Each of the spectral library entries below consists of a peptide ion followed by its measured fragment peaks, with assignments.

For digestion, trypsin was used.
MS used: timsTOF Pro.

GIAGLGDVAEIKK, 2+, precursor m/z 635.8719
239.173 / 798
242.151 / 1036 <b3>
242.188 / 921
255.153 / 1074
255.777 / 668
271.181 / 1282
272.121 / 1382
275.209 / 1382 <y2>
299.169 / 737 <b4>
300.176 / 1665
313.226 / 1620
316.872 / 721
343.163 / 867 <int. GLGD>
355.127 / 637
356.187 / 1335
357.182 / 767
367.235 / 1312
384.265 / 1074
385.190 / 1005
388.294 / 1052 <y3>
389.295 / 1389
396.268 / 1343
401.742 / 1105 <y7^2>
446.257 / 1473
472.194 / 1228
472.215 / 1044
473.213 / 844
487.290 / 1282
489.300 / 1305
493.228 / 906
497.780 / 982
515.793 / 875
517.330 / 814 <y4>
523.248 / 737
539.283 / 990
550.804 / 691
564.303 / 783
586.295 / 1665
588.374 / 1811 <y5>
607.383 / 713
608.342 / 783
615.876 / 1036
656.368 / 1090
685.391 / 713
686.356 / 814
687.433 / 859 <y6>
687.454 / 837
712.374 / 760
731.374 / 821
731.408 / 775
744.407 / 729
798.414 / 1059
802.454 / 1634 <y7>
810.437 / 867
842.486 / 1243
859.490 / 9999 <y8>
862.475 / 721
925.503 / 829
956.492 / 867
972.621 / 683
1029.573 / 1681
1029.606 / 1727 <y10>
1030.632 / 706
1100.630 / 2103 <y11>
Chance of being right: 99%

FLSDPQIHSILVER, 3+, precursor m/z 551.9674
226.120 / 618 <int. PQ>
233.166 / 894 <a2>
284.189 / 249
304.162 / 305 <y2>
307.150 / 255
316.166 / 254
339.206 / 258
341.150 / 391
368.179 / 243
379.213 / 295
403.225 / 269 <y3>
407.206 / 308
428.180 / 944
428.194 / 528
429.250 / 308
448.270 / 258
460.714 / 250
464.573 / 237
484.766 / 249
503.250 / 386
511.928 / 252
513.265 / 222
516.313 / 665 <y4>
523.249 / 300
541.253 / 364
546.300 / 280
547.815 / 268 <y9^2>
548.325 / 318
555.782 / 371
578.822 / 618
599.326 / 413
613.274 / 237
613.286 / 406
629.298 / 250
629.397 / 333 <y5>
630.394 / 448
636.327 / 379
650.320 / 399
653.858 / 396 <y11^2>
654.357 / 687
660.299 / 229
678.316 / 525
681.270 / 341
688.869 / 244
689.358 / 258
697.419 / 271
716.427 / 3127 <y6>
744.903 / 294 <y13-18^2>
745.326 / 276
758.740 / 317
763.896 / 228
777.308 / 224
791.416 / 247
835.449 / 236
851.965 / 275
853.485 / 2646 <y7>
853.496 / 1243
867.874 / 242
966.574 / 432 <y8>
967.578 / 1396
1076.596 / 945
1191.681 / 9999 <y10>
1393.737 / 4536 <y12>
1506.821 / 2213 <y13>
Chance of being right: 99%

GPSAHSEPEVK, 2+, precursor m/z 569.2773
224.102 / 550 <b3-18>
246.184 / 936 <y2>
286.103 / 890
296.134 / 571 <int. SAH>
298.178 / 386
308.643 / 502
313.150 / 372 <b4>
326.173 / 410 <int. PEV>
375.656 / 439
382.180 / 491 <b8^2>
382.671 / 989
397.695 / 467
414.207 / 361
422.215 / 372 <a5>
432.196 / 384 <b5-18>
432.695 / 406
437.680 / 447 <b9-18^2>
438.187 / 723
443.175 / 751 <int. SEPE>
446.147 / 424
447.199 / 656
450.212 / 911 <b5>
450.246 / 660
460.195 / 1163
466.242 / 435
466.257 / 414
472.278 / 1606 <y4>
483.741 / 510
483.764 / 376
489.676 / 363
498.244 / 390
541.769 / 483
550.719 / 711
559.728 / 698
560.273 / 601 <precursor-18^2>
580.232 / 575
583.318 / 461 <y5-18>
615.250 / 363
620.279 / 398
626.267 / 548
626.489 / 441
627.284 / 770
638.286 / 831 <a7>
648.267 / 810 <b7-18>
666.285 / 3020 <b7>
666.304 / 414
679.313 / 406
688.352 / 1437 <y6>
695.271 / 516
713.305 / 1184
714.302 / 2203
720.291 / 386
739.297 / 439
825.417 / 1376 <y7>
835.353 / 565
837.372 / 422
849.350 / 670
851.367 / 3584
856.368 / 601
892.379 / 1918 <b9>
920.386 / 2342
983.479 / 869 <y9>
991.444 / 693 <b10>
1137.548 / 9999 <precursor>
Chance of being right: 99%